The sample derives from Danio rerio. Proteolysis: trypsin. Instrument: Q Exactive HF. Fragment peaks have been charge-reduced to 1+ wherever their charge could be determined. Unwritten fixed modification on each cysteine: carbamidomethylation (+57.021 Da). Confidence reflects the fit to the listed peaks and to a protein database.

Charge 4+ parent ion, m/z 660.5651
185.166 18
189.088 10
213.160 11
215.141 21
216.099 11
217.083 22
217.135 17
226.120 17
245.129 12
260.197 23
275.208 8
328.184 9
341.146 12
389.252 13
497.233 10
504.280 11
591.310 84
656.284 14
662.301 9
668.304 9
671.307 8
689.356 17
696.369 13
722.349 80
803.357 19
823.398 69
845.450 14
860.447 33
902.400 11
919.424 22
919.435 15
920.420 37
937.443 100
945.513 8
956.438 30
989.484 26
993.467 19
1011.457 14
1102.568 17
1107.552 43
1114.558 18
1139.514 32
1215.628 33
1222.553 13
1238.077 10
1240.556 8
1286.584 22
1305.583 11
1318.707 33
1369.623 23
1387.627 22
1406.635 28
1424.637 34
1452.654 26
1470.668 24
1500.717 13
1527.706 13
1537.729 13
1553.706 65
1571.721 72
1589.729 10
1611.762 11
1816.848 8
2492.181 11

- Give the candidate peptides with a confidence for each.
  #1 FPQDSLDAHQFTTTINTMSDNKK (99%)

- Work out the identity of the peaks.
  {"y2": 275.208, "y3": 389.252, "y4": 504.280, "y5": 591.310, "y6": 722.349, "y7": 823.398, "y8": 937.443, "y22": 2492.181, "b2": 245.129, "b7": 803.357, "b9": 1011.457, "b10": 1139.514, "b11": 1286.584, "b12": 1387.627, "b14": 1589.729, "b16": 1816.848, "y8-H2O": 919.435, "y8-NH3": 920.420, "y14-NH3": 1611.762, "b6-NH3": 671.307, "b12-H2O": 1369.623, "b13-H2O": 1470.668, "b14-H2O": 1571.721, "b22-H2O^2": 1238.077, "a2": 217.135, "int. TI": 215.141, "int. NT": 216.099, "int. PQ": 226.120, "int. PQD": 341.146}

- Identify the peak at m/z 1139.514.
  For m/z 1139.514, the assignment is b10: the first 10 residues (FPQDSLDAHQ), charge 1+.

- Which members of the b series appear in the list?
  b2, b7, b9, b10, b11, b12, b14 and b16.

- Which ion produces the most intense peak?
  Ion: y8. m/z: 937.443. Corresponds to the last 8 residues (NTMSDNKK), charge 1+.

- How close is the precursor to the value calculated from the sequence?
  We calculate m/z 660.5656, so the error is -0.8 ppm.